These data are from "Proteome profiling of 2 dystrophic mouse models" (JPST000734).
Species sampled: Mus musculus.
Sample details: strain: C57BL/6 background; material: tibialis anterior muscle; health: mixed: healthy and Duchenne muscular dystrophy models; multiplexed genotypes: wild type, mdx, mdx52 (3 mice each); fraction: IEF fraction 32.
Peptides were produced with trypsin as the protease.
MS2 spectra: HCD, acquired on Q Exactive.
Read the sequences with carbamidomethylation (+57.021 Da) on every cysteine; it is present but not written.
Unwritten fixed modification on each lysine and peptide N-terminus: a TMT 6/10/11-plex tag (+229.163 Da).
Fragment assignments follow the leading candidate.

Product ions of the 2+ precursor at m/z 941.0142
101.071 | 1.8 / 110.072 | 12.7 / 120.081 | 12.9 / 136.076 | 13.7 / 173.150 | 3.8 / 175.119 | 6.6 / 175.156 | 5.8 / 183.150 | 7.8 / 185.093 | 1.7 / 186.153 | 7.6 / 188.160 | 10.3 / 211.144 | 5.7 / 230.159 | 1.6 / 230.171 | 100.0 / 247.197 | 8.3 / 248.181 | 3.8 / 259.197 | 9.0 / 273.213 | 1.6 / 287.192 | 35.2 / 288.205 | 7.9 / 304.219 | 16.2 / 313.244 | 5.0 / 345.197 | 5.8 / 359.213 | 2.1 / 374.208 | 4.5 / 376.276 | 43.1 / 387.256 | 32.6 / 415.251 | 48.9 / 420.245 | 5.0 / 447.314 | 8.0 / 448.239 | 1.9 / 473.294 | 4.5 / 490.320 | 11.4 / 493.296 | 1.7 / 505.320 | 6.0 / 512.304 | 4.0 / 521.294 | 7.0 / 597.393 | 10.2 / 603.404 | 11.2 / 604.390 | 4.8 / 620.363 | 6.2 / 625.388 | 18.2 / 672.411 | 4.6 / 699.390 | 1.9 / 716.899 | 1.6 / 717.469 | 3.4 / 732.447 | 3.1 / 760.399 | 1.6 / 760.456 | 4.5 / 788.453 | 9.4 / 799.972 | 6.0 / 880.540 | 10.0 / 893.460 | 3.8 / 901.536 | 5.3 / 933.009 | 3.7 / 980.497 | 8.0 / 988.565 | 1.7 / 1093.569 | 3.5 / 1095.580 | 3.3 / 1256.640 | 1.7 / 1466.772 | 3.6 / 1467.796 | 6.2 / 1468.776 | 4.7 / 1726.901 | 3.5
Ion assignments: -
Peptide call: unassigned
Measured neutral mass: 1880.014 Da